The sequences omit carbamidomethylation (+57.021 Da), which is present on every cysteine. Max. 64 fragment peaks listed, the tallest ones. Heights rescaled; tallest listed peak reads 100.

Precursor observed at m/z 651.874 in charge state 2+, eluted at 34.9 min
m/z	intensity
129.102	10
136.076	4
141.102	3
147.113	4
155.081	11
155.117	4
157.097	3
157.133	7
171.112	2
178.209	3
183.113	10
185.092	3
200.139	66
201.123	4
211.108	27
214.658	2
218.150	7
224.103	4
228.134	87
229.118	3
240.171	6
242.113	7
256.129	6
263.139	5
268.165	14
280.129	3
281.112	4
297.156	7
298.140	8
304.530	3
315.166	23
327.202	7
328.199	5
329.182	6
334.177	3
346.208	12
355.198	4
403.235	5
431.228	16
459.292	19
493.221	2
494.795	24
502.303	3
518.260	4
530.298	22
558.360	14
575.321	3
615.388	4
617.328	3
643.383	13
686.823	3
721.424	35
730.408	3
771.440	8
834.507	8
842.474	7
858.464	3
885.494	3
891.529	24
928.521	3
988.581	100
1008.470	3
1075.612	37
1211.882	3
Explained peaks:
- 147.113: y(1) +K
- 218.150: y(2) +A
- 346.208: y(3) +Q
- 459.292: y(4) +I
- 558.360: y(5) +V
- 721.424: y(6) +Y
- 834.507: y(7) +I
- 891.529: y(8) +G
- 988.581: y(9) +P
- 494.795: y(9) 2+
- 1075.612: y(10) +S
- 228.134: b(2) +NL
- 315.166: b(3) +S
- 129.102: y(1)-H2O
- 201.123: y(2)-NH3
- 328.199: y(3)-H2O
- 329.182: y(3)-NH3
- 211.108: b(2)-NH3
- 297.156: b(3)-H2O
- 298.140: b(3)-NH3
- 200.139: a(2)
- 155.081: internal PG
- 157.097: internal SP-CO
- 171.112: internal GI
- 185.092: internal SP
- 224.103: internal SPG-H2O
- 242.113: internal SPG
- 263.139: internal YV
- 268.165: internal PGI
- 334.177: internal GIY
- 355.198: internal LSPG
- 431.228: internal PGIY
- 530.298: internal PGIYV
- 643.383: internal PGIYVI
- 136.076: Y immonium
Interpretation: NLSPGIYVIQAK
How sure: confident
Mods: none | Molecular formula: C60H99N15O17 | Calculated mass: 1301.7343 Da | Explained intensity: 84% | Backbone bonds with an ion: 10 of 11 | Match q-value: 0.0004 | From protein: Secretion system C-terminal sorting domain-containing protein (Fjoh_1269, A5FKG0) | Residues: 159-170 | Measured neutral mass: 1301.733 Da | Termini: one end was not made by the enzyme

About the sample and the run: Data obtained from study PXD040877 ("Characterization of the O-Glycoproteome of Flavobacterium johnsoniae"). The sample was prepared from Flavobacterium johnsoniae UW101. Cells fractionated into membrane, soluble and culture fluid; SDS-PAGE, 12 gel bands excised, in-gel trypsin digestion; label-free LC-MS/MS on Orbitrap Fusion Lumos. Conditions of this sample: strain: UW101; extract: SDS-PAGE gel bands, trypsin digest. Cleaved with trypsin. Analysis was carried out on Orbitrap Fusion Lumos.